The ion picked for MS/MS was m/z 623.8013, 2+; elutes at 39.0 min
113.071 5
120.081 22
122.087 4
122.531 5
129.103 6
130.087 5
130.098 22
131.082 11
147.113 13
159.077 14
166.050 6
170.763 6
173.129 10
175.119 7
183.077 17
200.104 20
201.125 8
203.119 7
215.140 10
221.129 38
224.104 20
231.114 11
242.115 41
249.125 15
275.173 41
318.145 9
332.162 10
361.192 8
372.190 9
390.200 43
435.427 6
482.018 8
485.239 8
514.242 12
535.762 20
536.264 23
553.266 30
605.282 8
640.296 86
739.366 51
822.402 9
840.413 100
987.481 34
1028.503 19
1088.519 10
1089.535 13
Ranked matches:
  ASTFTVSYN[Deamidated]GAK: confident
Error: +0.3 ppm | Bond coverage: 9 of 11 | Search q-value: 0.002 | Taxon: Mytilus edulis
Ions assigned: 840.41 -> y8; 640.30 -> y6; 739.37 -> y7; 390.20 -> y4; 242.12 -> b3-H2O; 275.17 -> y3; 221.13 -> int. TF-CO; 987.48 -> y9; 553.27 -> y5; 536.26 -> y10-H2O++ isotope; 120.08 -> F immonium; 535.76 -> y10-H2O++; 249.13 -> int. TF; 159.08 -> b2; 147.11 -> y1; 131.08 -> a2; 231.11 -> int. TF-H2O; 372.19 -> y4-H2O; 822.40 -> y8-H2O; 201.13 -> y2-NH3; 485.24 -> y9-H2O++; 129.10 -> y1-H2O; 130.09 -> y1-NH3

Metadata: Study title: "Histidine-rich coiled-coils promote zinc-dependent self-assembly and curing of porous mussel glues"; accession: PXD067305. The sample was obtained from Mytilus edulis. The digestion used trypsin. These spectra were measured on Orbitrap Fusion.